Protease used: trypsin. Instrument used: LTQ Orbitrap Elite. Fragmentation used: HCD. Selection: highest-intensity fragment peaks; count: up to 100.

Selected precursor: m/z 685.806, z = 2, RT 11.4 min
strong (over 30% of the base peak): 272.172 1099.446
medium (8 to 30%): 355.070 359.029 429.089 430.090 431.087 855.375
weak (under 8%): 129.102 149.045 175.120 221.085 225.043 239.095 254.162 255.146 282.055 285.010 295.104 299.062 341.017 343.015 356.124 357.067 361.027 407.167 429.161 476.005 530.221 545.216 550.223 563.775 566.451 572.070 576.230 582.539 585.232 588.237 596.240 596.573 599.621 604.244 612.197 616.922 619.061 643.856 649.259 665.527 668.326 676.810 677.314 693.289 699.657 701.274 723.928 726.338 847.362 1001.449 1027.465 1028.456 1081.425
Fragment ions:
175.120 y1
254.162 y2-H2O
255.146 y2-NH3
272.172 y2
407.167 int(PGHD)
530.221 b4
550.223 b9 2+
563.775 y9 2+
676.810 precursor-H2O 2+
677.314 precursor-H2O 2+ isotope
693.289 b5
847.362 b7
1099.446 b9
Putative IDs:
1. EDERYPGHDPR (0.98)
Calculated mass: 1369.6011 Da | Backbone bonds with an ion: 6 of 10 | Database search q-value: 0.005 | Observed mass: 1369.597 Da | Residues the ladder does not order: E1-D2, E3-R4, P6-G7, H8-D9